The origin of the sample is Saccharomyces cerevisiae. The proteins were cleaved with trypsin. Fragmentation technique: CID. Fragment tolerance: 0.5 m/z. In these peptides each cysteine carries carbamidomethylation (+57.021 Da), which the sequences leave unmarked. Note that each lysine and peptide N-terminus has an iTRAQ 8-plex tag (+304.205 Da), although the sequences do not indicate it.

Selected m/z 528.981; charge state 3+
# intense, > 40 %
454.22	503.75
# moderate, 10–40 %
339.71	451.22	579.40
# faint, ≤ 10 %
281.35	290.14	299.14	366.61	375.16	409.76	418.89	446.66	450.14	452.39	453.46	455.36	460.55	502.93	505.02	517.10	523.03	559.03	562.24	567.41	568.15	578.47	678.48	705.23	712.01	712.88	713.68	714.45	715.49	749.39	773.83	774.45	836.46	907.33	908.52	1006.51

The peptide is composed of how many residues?
9 residues in total.

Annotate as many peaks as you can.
{"503.75": "b7(2+)", "454.22": "b6(2+)", "579.40": "y2", "451.22": "y1", "339.71": "y3(2+)", "907.33": "b6", "290.14": "y2(2+)", "678.48": "y3", "523.03": "parent-18(3+)", "567.41": "y8-18(2+)", "836.46": "b5", "375.16": "y4(2+)", "562.24": "y2-17", "418.89": "b5(2+)", "1006.51": "b7", "452.39": "y1 isotope", "409.76": "b5-18(2+)", "908.52": "b6 isotope"}

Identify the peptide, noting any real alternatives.
EAMSIAVQK
Match confidence: confident, 99%

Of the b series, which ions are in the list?
b5, b6 and b7.